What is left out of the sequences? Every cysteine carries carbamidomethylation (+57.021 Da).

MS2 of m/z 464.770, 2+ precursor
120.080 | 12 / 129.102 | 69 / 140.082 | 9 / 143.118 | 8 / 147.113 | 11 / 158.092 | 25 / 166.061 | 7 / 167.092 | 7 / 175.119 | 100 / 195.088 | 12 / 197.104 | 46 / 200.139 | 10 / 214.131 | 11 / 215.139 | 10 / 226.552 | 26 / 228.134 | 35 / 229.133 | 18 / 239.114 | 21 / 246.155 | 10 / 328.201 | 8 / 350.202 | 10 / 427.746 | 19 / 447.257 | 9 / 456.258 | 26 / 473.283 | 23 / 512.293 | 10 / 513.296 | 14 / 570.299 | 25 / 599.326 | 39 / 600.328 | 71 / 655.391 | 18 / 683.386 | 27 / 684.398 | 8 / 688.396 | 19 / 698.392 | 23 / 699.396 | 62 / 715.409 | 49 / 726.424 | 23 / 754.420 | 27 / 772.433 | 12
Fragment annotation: y1-NH3 at 158.092, y1 at 175.119, b2-NH3 at 197.104, b2 at 214.131, y2 at 246.155, y7-NH3²⁺ at 427.746, b4 at 456.258, y4 at 473.283, b5 at 570.299, a6 at 655.391, b6 at 683.386, y6 at 715.409, a7 at 726.424, b7 at 754.420
Proposed sequence: GRLENLAR
Conf.: 0.99
Molecular formula: C38H69N15O12 | Theoretical neutral mass: 927.5250 Da | Matched intensity: 44% | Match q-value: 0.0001 | Measured neutral mass: 927.525 Da
Probable second peptide in the scan: GGIVSSHIR, 2+, precursor 463.26. Ions: b3 at 228.134, y4 at 512.293, y5 at 599.326, y6 at 698.392

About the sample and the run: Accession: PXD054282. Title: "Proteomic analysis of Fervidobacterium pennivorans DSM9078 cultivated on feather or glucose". Origin (species): Fervidobacterium pennivorans DSM 9078. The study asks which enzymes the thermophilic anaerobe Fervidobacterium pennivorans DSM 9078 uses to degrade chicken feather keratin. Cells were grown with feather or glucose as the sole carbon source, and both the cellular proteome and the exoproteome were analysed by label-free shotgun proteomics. Sample details: strain: DSM 9078; genome: CP003260. Proteolytic enzyme: trypsin. Spectrometer: Orbitrap Exploris 480.